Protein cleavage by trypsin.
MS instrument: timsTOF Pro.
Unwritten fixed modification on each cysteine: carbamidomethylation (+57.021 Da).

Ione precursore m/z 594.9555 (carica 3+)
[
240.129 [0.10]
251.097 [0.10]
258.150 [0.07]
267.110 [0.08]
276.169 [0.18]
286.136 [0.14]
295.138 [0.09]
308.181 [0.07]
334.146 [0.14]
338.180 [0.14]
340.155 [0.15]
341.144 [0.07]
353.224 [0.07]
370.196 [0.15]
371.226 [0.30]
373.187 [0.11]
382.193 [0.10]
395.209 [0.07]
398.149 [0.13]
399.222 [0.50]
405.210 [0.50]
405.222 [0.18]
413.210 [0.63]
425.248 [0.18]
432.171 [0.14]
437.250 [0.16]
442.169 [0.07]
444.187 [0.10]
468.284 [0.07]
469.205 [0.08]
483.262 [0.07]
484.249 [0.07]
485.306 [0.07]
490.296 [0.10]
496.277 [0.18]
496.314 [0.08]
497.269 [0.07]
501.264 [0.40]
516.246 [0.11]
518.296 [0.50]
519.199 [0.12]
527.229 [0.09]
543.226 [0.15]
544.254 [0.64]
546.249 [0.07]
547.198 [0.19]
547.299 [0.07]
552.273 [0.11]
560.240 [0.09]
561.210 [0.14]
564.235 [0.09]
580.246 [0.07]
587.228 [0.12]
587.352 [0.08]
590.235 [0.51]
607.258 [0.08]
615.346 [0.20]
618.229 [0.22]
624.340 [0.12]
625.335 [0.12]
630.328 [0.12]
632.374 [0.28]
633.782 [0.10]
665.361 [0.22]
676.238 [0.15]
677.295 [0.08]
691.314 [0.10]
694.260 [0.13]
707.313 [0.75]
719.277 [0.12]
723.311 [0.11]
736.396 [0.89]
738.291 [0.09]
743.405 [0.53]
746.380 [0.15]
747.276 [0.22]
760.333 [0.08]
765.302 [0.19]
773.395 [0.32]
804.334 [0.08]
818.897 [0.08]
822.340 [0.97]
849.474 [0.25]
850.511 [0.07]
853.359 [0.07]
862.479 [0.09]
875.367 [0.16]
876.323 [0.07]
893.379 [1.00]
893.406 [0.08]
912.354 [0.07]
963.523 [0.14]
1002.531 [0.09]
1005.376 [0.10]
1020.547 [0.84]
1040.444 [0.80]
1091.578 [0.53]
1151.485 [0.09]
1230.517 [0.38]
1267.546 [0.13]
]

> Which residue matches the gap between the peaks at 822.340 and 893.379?
That is a gap of 71.039, so it matches alanine (A) (residue mass 71.037).

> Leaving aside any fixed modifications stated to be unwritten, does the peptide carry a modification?
No modification to report.

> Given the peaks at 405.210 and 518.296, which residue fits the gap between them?
The match is leucine or isoleucine (L/I): gap 113.086, residue mass 113.084.

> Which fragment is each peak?
413.210 [y3], 544.254 [y4], 707.313 [y5], 822.340 [y6], 893.379 [y7], 1040.444 [y8], 276.169 [b2], 405.210 [b3], 518.296 [b4], 615.346 [b5], 308.181 [b5²⁺], 743.405 [b6], 527.229 [y4-NH3], 804.334 [y6-H2O], 875.367 [y7-H2O], 1151.485 [y9-NH3], 501.264 [b4-NH3], 490.296 [a4], 587.352 [a5], 371.226 [internal KEL], 373.187 [internal PQF], 398.149 [internal MHE], 432.171 [internal YMH], 547.198 [internal DYMH], 561.210 [internal YMHE]

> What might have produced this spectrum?
FKELPQFADYMHEK, probability 0.99

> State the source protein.
alpha-glucosidase (LOC113068422, A0A6P6MKX0, Carassius auratus), residues 385 to 398; the same sequence is also encoded elsewhere (other genes: 11).

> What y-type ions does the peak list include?
y3, y4, y5, y6, y7 and y8.